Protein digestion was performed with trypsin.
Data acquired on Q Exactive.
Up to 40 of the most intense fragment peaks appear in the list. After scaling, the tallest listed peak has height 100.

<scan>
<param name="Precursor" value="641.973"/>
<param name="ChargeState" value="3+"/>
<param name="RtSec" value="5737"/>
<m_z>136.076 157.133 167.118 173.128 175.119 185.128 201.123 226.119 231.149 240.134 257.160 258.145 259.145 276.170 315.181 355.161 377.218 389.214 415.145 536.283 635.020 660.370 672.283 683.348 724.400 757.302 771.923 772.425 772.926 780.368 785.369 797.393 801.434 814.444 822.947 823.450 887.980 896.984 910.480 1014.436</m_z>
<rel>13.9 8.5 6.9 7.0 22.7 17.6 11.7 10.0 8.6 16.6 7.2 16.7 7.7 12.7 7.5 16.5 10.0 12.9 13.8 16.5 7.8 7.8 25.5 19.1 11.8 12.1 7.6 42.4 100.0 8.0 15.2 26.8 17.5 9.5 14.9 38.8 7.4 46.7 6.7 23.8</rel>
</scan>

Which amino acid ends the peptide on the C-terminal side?
Lysine, K.

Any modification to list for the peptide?
Negative.

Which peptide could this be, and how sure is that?
#1 KEPSDDLNDLNFFNQK (confidence 0.99)

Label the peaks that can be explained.
240.13 (b2-H2O), 257.16 (y2-H2O), 258.15 (b2), 389.21 (y3), 415.15 (PSDD internal), 536.28 (y4), 672.28 (b6), 683.35 (y5), 780.37 (y6-NH3), 785.37 (b7), 797.39 (y6), 910.48 (y7), 1014.44 (b9)

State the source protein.
Eukaryotic translation initiation factor 2 subunit 2 (eif2s2, A0A8P4FWB5), residues 66 to 81.

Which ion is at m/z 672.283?
The m/z 672.283 peak is b6, meaning the first 6 residues (KEPSDD), charge 1+.

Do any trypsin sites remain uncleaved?
The peptide has 1, after K1.